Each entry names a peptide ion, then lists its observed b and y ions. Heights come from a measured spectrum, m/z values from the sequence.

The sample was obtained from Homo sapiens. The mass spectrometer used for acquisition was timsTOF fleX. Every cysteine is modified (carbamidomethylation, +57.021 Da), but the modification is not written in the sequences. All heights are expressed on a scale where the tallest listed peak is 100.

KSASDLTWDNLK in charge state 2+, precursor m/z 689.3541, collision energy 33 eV
260.197, 64 <y2>
287.171, 64 <b3>
374.203, 45 <b4>
374.240, 9 <y3>
489.230, 64 <b5>
489.267, 78 <y4>
602.314, 79 <b6>
675.346, 74 <y5>
703.362, 100 <b7>
776.394, 85 <y6>
889.441, 84 <b8>
889.478, 52 <y7>
1004.468, 57 <b9>
1004.505, 10 <y8>
1091.537, 48 <y9>
1118.511, 16 <b10>
1162.574, 49 <y10>
1231.595, 73 <b11>
1249.606, 71 <y11>

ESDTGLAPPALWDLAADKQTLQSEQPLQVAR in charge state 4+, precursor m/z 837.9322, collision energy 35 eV
332.109, 34 <b3>
342.214, 50 <y6(2+)>
345.224, 53 <y3>
473.283, 44 <y4>
490.178, 58 <b5>
514.280, 48 <y9(2+)>
578.309, 37 <y10(2+)>
603.262, 100 <b6>
674.299, 90 <b7>
683.420, 74 <y6>
811.478, 38 <y7>
813.452, 41 <y14(2+)>
870.966, 55 <y15(2+)>
906.484, 44 <y16(2+)>
939.442, 32 <b10>
940.521, 42 <y8>
942.003, 55 <y17(2+)>
998.545, 47 <y18(2+)>
1027.553, 45 <y9>
1052.526, 29 <b11>
1056.058, 50 <y19(2+)>
1097.555, 40 <b21(2+)>
1149.098, 55 <y20(2+)>
1155.612, 28 <y10>
1161.584, 33 <b22(2+)>
1205.100, 44 <b23(2+)>
1238.605, 31 <b12>
1269.622, 16 <b24(2+)>
1289.685, 33 <y23(2+)>
1353.632, 9 <b13>
1373.730, 36 <y25(2+)>

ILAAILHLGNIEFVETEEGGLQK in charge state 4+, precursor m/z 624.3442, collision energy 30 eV
227.175, 49 <b2>
369.250, 62 <b4>
388.255, 33 <y3>
445.277, 28 <y4>
482.334, 20 <b5>
502.298, 48 <y5>
508.816, 100 <b10(2+)>
565.358, 67 <b11(2+)>
629.880, 57 <b12(2+)>
631.341, 39 <y6>
703.414, 74 <b13(2+)>
732.477, 82 <b7>
739.872, 61 <y13(2+)>
752.948, 42 <b14(2+)>
760.384, 54 <y7>
861.431, 62 <y8>
902.582, 38 <b9>
990.474, 30 <y9>
1016.625, 60 <b10>
1129.709, 24 <b11>
1236.611, 38 <y11>
1258.752, 19 <b12>
1365.653, 17 <y12>

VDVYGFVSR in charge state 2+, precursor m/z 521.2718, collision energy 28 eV
215.103, 34 <b2>
262.151, 26 <y2>
314.171, 33 <b3>
361.219, 32 <y3>
508.288, 23 <y4>
534.256, 22 <b5>
565.309, 100 <y5>
681.324, 16 <b6>
728.373, 52 <y6>
827.441, 57 <y7>
942.468, 22 <y8>

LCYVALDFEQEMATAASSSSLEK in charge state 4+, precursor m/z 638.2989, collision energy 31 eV
274.122, 40 <b2>
276.155, 20 <y2>
282.155, 43 <y5(2+)>
389.239, 26 <y3>
437.185, 100 <b3>
476.271, 33 <y4>
536.254, 33 <b4>
563.304, 29 <y5>
591.787, 37 <y12(2+)>
607.291, 77 <b5>
650.336, 54 <y6>
720.338, 17 <y14(2+)>
720.375, 28 <b6>
737.368, 87 <y7>
784.859, 18 <y15(2+)>
808.405, 38 <y8>
835.402, 21 <b7>
879.442, 66 <y9>
980.490, 26 <y10>
982.470, 10 <b8>
1051.527, 12 <y11>
1111.513, 37 <b9>
1182.567, 41 <y12>

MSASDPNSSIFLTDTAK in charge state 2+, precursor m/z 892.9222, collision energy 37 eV
319.198, 70 <y3>
377.149, 65 <b4>
434.225, 38 <y4>
492.176, 93 <b5>
535.272, 100 <y5>
703.272, 53 <b7>
795.425, 29 <y7>
877.336, 55 <b9>
908.509, 43 <y8>
995.541, 70 <y9>
1137.488, 29 <b11>
1196.616, 38 <y11>
1250.572, 51 <b12>
1293.668, 30 <y12>
1351.620, 31 <b13>
1408.695, 37 <y13>

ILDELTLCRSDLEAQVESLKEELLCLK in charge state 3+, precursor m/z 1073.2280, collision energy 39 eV
452.744, 10 <y7(2+)>
584.329, 45 <b5>
685.377, 46 <b6>
798.461, 93 <b7>
830.453, 100 <y14(2+)>
958.491, 92 <b8>
1114.593, 32 <b9>
1130.596, 29 <y19(2+)>
1210.612, 35 <y20(2+)>
1267.154, 82 <y21(2+)>
1316.651, 79 <b11>
1317.677, 52 <y22(2+)>
1374.219, 22 <y23(2+)>

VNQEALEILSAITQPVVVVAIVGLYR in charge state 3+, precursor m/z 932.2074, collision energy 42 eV
471.220, 54 <b4>
508.288, 53 <y4>
542.257, 46 <b5>
607.356, 84 <y5>
642.906, 44 <y12(2+)>
655.341, 61 <b6>
706.935, 66 <y13(2+)>
720.440, 62 <y6>
784.384, 46 <b7>
791.477, 29 <y7>
890.546, 43 <y8>
897.468, 73 <b8>
989.614, 85 <y9>
1010.552, 100 <b9>
1088.683, 53 <y10>
1097.584, 58 <b10>
1168.621, 34 <b11>
1281.705, 26 <b12>
1284.804, 39 <y12>
1510.811, 11 <b14>
1513.910, 62 <y14>

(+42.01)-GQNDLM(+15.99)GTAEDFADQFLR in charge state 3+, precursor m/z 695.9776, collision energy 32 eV
435.271, 100 <y3>
457.168, 50 <b4>
563.330, 34 <y4>
570.252, 14 <b5>
570.770, 74 <y9(2+)>
606.288, 40 <y10(2+)>
678.357, 54 <y5>
685.323, 31 <y12(2+)>
717.287, 37 <b6>
749.394, 74 <y6>
758.840, 51 <y13(2+)>
774.309, 32 <b7>
815.383, 52 <y14(2+)>
875.356, 31 <b8>
896.462, 42 <y7>
1011.489, 25 <y8>
1140.532, 21 <y9>
1190.463, 14 <b11>
1211.569, 12 <y10>
1312.617, 49 <y11>
1369.638, 28 <y12>

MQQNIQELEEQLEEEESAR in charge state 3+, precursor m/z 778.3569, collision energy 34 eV
246.156, 36 <y2>
260.106, 34 <b2>
333.188, 46 <y3>
388.165, 24 <b3>
425.183, 43 <y7(2+)>
462.231, 28 <y4>
481.725, 65 <y8(2+)>
502.208, 38 <b4>
591.273, 36 <y5>
610.276, 5 <y10(2+)>
615.292, 38 <b5>
720.316, 100 <y6>
731.339, 46 <y12(2+)>
743.350, 22 <b6>
849.358, 63 <y7>
859.889, 33 <y14(2+)>
872.393, 37 <b7>
962.443, 20 <y8>
985.477, 37 <b8>
1090.501, 26 <y9>
1114.520, 17 <b9>
1219.544, 47 <y10>
1243.562, 28 <b10>
1348.586, 26 <y11>
1371.621, 39 <b11>